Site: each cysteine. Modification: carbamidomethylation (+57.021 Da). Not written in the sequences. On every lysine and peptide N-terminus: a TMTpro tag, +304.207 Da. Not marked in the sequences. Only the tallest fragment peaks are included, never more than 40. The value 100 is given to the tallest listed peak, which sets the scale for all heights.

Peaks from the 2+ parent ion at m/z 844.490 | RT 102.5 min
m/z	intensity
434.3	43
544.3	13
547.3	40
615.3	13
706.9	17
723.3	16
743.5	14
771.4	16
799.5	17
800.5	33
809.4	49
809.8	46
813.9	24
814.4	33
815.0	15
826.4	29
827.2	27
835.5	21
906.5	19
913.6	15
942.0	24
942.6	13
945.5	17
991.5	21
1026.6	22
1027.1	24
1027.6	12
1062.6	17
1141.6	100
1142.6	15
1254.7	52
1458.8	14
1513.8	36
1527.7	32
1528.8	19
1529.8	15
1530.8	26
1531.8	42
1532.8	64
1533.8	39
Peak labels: 945.5 [y_9], 1141.6 [y_11 +PV], 1254.7 [y_12 +L], 434.3 [b_1 +E], 547.3 [b_2 +L], 743.5 [b_4 +PV], 800.5 [b_5 +G], 913.6 [b_6 +L], 1026.6 [b_7 +L], 1513.8 [b_12], 835.5 [precursor-H2O++], 1142.6 [y_11 M+1]
Ranking:
- ELPVGLLLMAGDR (confidence 0.99)
PTMs: only the fixed ones
Elemental formula: C69[13C]7H131N17[15N]2O21S
Calculated mass: 1686.9663 Da
Bond coverage: 7 of 12
Neutral mass: 1686.965 Da

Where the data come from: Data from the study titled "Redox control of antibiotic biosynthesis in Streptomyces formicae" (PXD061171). The sample material stems from Streptomyces formicae. Sample conditions: material: whole-cell biomass; medium: SFM agar; time: 5 days growth. The protease here was trypsin. Precursors were fragmented using CID; instrument: Orbitrap Eclipse. Expect fragment mass errors of up to 0.5 m/z.